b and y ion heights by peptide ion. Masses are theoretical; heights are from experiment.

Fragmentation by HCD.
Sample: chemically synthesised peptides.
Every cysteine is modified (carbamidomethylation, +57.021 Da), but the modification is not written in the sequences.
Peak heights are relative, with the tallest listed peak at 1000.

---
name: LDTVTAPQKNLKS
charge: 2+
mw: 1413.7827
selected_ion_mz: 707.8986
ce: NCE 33
moz: [814.478,330.166,229.118,986.563,234.145,885.515,593.843,589.367,407.743,1181.652,461.272,493.785,1068.568,1085.631,651.357,530.282,429.234,601.319,543.319,443.261,1186.679,347.229,717.425,954.525,1301.706,534.788,655.377,591.330,826.430]
height: [1000,997,662,614,360,354,173,166,163,139,122,106,103,98,90,78,78,65,64,63,61,43,35,30,23,18,17,7,7]
assignment: ["y7+","b3+","b2+","y9+","y2+","y8+","y11++","y5+","y7++","b11+","y4+","y9++","b10+","y10+","y12++","b5+","b4+","b6+","y10++","y8++","y11+","y3+","y6+","b9+","y12+","b10++","b12++","b11++","b8+"]

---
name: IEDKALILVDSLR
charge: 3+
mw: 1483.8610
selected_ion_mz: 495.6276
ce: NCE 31
moz: [589.330,490.262,702.414,783.461,670.377,375.235,896.545,557.293,815.499,175.119,243.134,686.396,999.620,928.583,295.169,486.256,392.234,621.874,599.340,288.203,564.361,351.711,335.692,448.776,358.161]
height: [1000,967,596,480,451,378,152,130,110,107,90,77,71,63,39,38,34,31,30,25,23,21,21,18,15]
assignment: ["y5+","y4+","y6+","b7+","b6+","y3+","b8+","b5+","y7+","y1+","b2+","y12++","y9+","y8+","y5++","b4+","b7++","y11++","b11++","y2+","y10++","y6++","b6++","b8++","b3+"]

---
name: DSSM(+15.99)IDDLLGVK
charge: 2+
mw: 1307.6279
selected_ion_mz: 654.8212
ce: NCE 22
moz: [553.792,759.425,872.509,147.113,437.134,303.203,510.276,550.218,1162.530,1019.544,416.287,203.066]
height: [1000,666,508,382,325,248,242,172,143,142,125,86]
assignment: ["y10++","y7+","y8+","y1+","b4+","y3+","y9++","b5+","b11+","y9+","y4+","b2+"]

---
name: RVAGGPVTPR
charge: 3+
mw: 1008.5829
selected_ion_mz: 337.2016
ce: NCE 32
moz: [441.257,175.119,373.219,472.288,272.172,384.235,256.177,327.214,637.378]
height: [1000,457,251,216,177,151,42,35,23]
assignment: ["b5+","y1+","y3+","y4+","y2+","b4+","b2+","b3+","b7+"]

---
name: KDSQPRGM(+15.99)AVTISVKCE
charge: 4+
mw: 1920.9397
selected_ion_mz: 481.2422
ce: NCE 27
moz: [622.286,494.237,594.296,148.060,543.772,436.186,535.254,396.533,458.719,836.418,735.371,459.220,598.622,796.400,463.238,650.838,308.091,306.148,311.647,368.189,560.280,434.227,385.201,244.129]
height: [1000,975,874,857,564,350,319,301,278,267,204,147,142,141,135,128,118,109,105,101,74,53,44,42]
assignment: ["y5+","b9++","b11++","y1+","b10++","y3+","y4+","b11+++","b8++","y7+","y6+","b4+","y16+++","y14++","b13+++","b12++","y2+","b8+++","y5++","y6++","y15+++","b12+++","b7++","b2+"]